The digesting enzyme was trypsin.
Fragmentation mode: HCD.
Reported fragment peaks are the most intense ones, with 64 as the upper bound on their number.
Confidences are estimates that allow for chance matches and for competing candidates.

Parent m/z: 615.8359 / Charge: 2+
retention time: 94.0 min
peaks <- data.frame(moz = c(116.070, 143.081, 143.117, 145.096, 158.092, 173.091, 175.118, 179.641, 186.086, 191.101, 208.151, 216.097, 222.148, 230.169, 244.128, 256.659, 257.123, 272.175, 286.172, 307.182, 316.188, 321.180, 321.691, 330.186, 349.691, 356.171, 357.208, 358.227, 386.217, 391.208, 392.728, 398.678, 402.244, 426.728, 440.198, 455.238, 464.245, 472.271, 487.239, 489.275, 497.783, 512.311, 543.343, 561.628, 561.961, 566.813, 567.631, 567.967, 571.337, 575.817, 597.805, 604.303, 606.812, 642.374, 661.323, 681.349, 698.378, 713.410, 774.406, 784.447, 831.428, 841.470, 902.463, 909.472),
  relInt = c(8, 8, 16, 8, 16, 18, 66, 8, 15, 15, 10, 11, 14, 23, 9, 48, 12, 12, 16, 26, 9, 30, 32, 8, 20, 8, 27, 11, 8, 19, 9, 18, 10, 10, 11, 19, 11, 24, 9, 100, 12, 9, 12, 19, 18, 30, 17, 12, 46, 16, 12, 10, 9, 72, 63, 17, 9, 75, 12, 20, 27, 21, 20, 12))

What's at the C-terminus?
Alanine (A)

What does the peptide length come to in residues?
11 residues in total.

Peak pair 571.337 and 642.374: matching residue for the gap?
The match is alanine (A): gap 71.037, residue mass 71.037.

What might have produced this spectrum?
(+229.16)-QNVAAAGQATA - very strong, 99%

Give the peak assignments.
173.09 (y2-H2O), 191.10 (y2), 230.17 (intact tag), 244.13 (y3-H2O), 257.12 (int. AGQ), 358.23 (b1), 455.24 (b2-NH3), 472.27 (b2), 543.34 (a3), 571.34 (b3), 642.37 (b4), 713.41 (b5), 784.45 (b6), 841.47 (b7)